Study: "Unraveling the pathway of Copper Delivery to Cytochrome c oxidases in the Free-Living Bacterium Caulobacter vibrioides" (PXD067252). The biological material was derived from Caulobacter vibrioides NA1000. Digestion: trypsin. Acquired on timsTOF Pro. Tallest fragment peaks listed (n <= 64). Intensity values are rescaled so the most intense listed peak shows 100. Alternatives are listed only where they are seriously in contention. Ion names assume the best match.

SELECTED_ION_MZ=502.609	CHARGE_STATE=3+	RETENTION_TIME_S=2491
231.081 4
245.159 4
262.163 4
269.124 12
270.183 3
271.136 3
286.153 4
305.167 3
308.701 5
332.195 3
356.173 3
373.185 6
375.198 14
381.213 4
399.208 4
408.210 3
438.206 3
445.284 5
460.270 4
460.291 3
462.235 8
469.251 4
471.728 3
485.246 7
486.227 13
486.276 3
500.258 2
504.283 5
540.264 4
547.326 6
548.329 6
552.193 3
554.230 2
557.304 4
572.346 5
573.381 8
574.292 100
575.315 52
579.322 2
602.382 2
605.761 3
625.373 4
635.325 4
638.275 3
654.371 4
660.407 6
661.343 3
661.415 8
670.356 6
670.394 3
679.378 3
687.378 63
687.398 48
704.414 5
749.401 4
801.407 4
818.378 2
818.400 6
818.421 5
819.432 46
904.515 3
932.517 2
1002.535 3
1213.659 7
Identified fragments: 286.153 y2-H2O | 332.195 internal-FLA | 373.185 b3-H2O | 375.198 y3 | 460.291 internal-KFLA | 485.246 y4-H2O | 486.227 y4-NH3 | 486.276 b4-H2O | 504.283 b4 | 547.326 a5 | 557.304 b5-H2O | 574.292 y5 | 575.315 b5 | 670.356 y6-NH3 | 670.394 b6-H2O | 687.378 y6 | 818.421 y7 | 819.432 b7 | 932.517 b8 | 1002.535 y9
Best match: DKFLAIMLAQAER
Confidence: secure
Not ruled out: n/a
Formula: C67H112N18O19S
Theoretical neutral mass: 1504.8072 Da
Explained intensity: 60%
Backbone bonds with an ion: 6 of 12
Protein's organism: Caulobacter vibrioides
Observed mass: 1504.805 Da